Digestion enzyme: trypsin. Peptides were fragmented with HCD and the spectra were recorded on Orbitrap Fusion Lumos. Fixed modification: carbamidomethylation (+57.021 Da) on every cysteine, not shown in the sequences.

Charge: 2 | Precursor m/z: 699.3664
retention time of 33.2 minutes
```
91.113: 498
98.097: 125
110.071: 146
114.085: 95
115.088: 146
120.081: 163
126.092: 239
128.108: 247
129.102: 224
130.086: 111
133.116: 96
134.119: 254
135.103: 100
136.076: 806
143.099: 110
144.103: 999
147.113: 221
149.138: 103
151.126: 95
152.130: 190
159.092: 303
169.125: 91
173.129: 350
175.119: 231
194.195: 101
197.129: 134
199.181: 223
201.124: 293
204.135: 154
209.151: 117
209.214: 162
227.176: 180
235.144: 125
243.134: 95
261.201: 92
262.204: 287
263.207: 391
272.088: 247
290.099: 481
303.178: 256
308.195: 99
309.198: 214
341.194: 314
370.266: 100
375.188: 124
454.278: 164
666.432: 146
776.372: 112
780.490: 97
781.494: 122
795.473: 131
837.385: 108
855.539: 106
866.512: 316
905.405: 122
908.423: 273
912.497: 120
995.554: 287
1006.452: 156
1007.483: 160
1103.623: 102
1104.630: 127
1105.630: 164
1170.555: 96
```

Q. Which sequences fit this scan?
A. SSDIEAELVIHGK, 99%

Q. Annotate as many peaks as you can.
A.
H immonium: 110.071
y(1)-H2O: 129.102
y(1)-NH3: 130.086
y(1): 147.113
y(2): 204.135
b(3)-H2O: 272.088
b(3): 290.099
y(3): 341.194
y(4): 454.278
y(6): 666.432
y(7): 795.473
y(8): 866.512
y(9): 995.554

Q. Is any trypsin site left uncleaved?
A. The peptide contains none.